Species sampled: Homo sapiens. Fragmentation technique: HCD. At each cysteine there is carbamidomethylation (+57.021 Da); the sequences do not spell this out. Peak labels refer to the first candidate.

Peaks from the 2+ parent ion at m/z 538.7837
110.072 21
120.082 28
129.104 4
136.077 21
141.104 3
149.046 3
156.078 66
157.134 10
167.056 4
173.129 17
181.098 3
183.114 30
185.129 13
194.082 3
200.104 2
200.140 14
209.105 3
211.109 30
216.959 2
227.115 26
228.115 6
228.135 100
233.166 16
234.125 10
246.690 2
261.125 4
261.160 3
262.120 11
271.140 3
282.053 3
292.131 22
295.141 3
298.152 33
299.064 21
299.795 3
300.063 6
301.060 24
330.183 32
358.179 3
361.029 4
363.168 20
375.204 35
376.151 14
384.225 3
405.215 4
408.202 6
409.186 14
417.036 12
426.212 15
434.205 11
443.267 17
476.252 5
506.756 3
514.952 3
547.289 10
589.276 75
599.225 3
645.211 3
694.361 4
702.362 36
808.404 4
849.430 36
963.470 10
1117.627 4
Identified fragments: y1 +H at 156.078; y2 +A at 227.115; y3 +A at 298.152; y4 +Q at 426.212; y5 +Y at 589.276; y5^2 at 295.141; y6 +L at 702.362; y7 +F at 849.430; y8 +N at 963.470; b2 +LN at 228.135; b3 +F at 375.204; y2-H2O at 209.105; y4-H2O at 408.202; y4-NH3 at 409.186; b2-NH3 at 211.109; b3-NH3 at 358.179; a2 at 200.140; int QA at 200.104; int FL-CO at 233.166; int NF-CO at 234.125; int FL at 261.160; int NF at 262.120; int QAA at 271.140; int YQ at 292.131; int YQA at 363.168; int LYQ at 405.215; int YQAA at 434.205; int LYQA at 476.252; imm. H at 110.072; imm. F at 120.082; imm. Y at 136.077
Best match: LNFLYQAAH
Reliability: confident
Molecular formula: C51H73N13O13
Bond coverage: 8 of 8
From protein: Ribonuclease P protein subunit p21 (RPP21, Q9H633)
Residues: 14-22
Taxon: Homo sapiens
Stretches of unproven order: none